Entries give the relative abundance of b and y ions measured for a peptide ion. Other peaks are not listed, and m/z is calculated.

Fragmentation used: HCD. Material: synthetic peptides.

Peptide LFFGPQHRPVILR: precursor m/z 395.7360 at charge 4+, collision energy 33
175.1190	27	y1
261.1598	3	b2
288.2030	5	y2
299.2078	2	y5(2+)
372.5647	11	y9(3+)
377.2583	6	y6(2+)
391.5719	9	y10(3+)
401.2871	5	y3
440.5947	1	y11(3+)
445.7878	32	y7(2+)
465.2496	1	b4
500.3555	2	y4
509.8171	25	y8(2+)
558.3434	31	y9(2+)
586.8542	100	y10(2+)
597.4083	31	y5
660.3884	30	y11(2+)

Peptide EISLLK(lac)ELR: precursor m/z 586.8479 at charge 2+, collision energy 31
175.1190	41	y1
243.1339	45	b2
288.2030	21	y2
330.1660	15	b3
365.7265	16	y5(2+)
417.2456	21	y3
422.2686	2	y6(2+)
443.2500	10	b4
465.7846	5	y7(2+)
522.3266	2	y8(2+)
556.3341	4	b5
617.3617	66	y4
730.4457	83	y5
756.4502	2	b6
843.5298	23	y6
885.4928	1	b7
930.5618	100	y7

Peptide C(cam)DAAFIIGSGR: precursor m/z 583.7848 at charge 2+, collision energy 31
175.1190	48	y1
232.1404	7	y2
276.0649	69	b2
301.6847	1	y6(2+)
319.1725	10	y3
347.1020	100	b3
376.1939	50	y4
418.1391	22	b4
446.2560	1	y9(2+)
489.2780	82	y5
602.3621	67	y6
678.2916	7	b6
749.4304	91	y7
791.3756	3	b7
820.4676	56	y8
848.3971	1	b8
891.5047	43	y9
935.4291	1	b9
992.4506	1	b10
1006.5316	13	y10